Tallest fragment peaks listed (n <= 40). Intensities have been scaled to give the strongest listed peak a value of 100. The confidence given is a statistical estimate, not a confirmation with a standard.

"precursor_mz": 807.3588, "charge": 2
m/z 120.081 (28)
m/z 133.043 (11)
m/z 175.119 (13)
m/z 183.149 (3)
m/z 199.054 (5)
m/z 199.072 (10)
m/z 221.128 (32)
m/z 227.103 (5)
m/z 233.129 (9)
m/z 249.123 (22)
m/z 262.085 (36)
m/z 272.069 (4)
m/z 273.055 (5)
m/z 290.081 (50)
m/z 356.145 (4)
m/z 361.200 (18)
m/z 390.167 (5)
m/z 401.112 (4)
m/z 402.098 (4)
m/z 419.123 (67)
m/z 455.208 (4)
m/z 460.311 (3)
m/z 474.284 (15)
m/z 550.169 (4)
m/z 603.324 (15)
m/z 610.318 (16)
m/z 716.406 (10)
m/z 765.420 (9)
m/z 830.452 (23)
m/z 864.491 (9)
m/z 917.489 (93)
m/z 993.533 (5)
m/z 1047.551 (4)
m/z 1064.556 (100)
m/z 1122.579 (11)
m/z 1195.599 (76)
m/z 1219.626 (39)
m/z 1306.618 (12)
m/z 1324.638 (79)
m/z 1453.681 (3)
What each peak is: 175.119 -> y1 +R | 361.200 -> y2 +W | 474.284 -> y3 +I | 603.324 -> y4 +E | 716.406 -> y5 +L | 830.452 -> y6 +N | 917.489 -> y7 +S | 1064.556 -> y8 +F | 1195.599 -> y9 +M | 1324.638 -> y10 +E | 1453.681 -> y11 +E | 290.081 -> b2 +C(cam)E | 419.123 -> b3 +E | 550.169 -> b4 +M | 1306.618 -> y10-H2O | 272.069 -> b2-H2O | 401.112 -> b3-H2O | 133.043 -> a1 | 262.085 -> a2 | 120.081 -> imm F
Ranked matches:
- C(cam)EEMFSNLEIWR (firm, 99%)
Formula: C70H104N18O22S2
Calculated mass: 1612.7014 Da
Precursor mass error: +1.0 ppm
Cleavages seen: 11 of 11
Protein match: Pre-mRNA-processing factor 40 homolog A isoform X1 (LOC113497376, A0A7E5VX70)
Location: 357-368
Order taken from the database: none

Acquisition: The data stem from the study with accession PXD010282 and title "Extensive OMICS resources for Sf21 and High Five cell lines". The study covers Spodoptera frugiperda and Trichoplusia ni. Protease used: trypsin. Processing: isotope clusters collapsed and converted to charge 1; other peaks left as measured.